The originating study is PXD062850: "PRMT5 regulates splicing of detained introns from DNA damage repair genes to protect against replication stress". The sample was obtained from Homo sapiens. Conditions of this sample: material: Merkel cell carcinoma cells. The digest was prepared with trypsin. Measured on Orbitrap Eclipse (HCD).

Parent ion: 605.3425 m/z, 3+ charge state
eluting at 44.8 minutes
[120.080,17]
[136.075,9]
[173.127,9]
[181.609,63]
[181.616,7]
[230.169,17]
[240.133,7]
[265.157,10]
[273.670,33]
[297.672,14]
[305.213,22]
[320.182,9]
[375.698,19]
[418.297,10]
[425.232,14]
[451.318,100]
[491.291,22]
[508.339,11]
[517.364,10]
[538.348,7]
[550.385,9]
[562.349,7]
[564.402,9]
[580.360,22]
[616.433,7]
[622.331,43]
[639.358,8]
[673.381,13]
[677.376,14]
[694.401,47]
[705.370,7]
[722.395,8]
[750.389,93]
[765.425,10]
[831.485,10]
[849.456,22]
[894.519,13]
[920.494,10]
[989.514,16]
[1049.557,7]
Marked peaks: 305.213 tag ion; 451.318 y1; 491.291 b1; 562.349 y2-H2O; 580.360 y2; 622.331 b2; 677.376 y3-NH3; 694.401 y3; 722.395 a3; 750.389 b3; 849.456 b4; 894.519 y5; 920.494 b5; 989.514 b6-H2O
Best hit: [TMTpro]-WMQVASLNEK[TMTpro] (very high, 99%)
Mods: a TMTpro tag on the N-terminus and a TMTpro tag on K10
Matched intensity: 56%
Backbone bonds with an ion: 8 of 9
Neutral mass: 1813.006 Da
Order not fixed by the main ion series: S6-L7